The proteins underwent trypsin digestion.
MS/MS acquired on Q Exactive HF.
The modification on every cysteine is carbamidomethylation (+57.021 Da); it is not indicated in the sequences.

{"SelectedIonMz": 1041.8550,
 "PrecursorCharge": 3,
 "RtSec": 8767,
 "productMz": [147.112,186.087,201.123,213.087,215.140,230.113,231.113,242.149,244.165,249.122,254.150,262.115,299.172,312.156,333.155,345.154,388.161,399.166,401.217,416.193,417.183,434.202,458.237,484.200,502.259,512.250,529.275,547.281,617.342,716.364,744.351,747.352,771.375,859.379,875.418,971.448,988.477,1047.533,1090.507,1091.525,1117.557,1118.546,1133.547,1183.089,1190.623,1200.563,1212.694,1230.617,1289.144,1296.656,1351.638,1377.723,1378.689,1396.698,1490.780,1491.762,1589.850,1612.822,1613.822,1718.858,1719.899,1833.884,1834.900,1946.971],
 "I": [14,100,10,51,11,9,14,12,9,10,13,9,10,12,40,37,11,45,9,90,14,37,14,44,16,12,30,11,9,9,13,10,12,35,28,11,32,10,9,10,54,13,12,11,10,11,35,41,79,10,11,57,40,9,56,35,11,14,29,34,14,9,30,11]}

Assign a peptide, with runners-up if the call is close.
1. ANFTLPDVGDFLDEVLFIELQREEADK - confident

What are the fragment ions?
- y1, 147.112
- y6, 747.352
- y7, 875.418
- y9, 1117.557
- y10, 1230.617
- y11, 1377.723
- y12, 1490.780
- y13, 1589.850
- y16, 1946.971
- y17^2+, 1047.533
- y19^2+, 1133.547
- y20^2+, 1183.089
- y22^2+, 1289.144
- b2, 186.087
- b3, 333.155
- b4, 434.202
- b5, 547.281
- b4-H2O, 416.193
- b4-NH3, 417.183
- b5-H2O, 529.275
- internal PD, 213.087
- internal TL, 215.140
- internal FT-H2O, 231.113
- internal LQ, 242.149
- internal FT, 249.122
- internal PDV, 312.156
- internal PDVGD, 484.200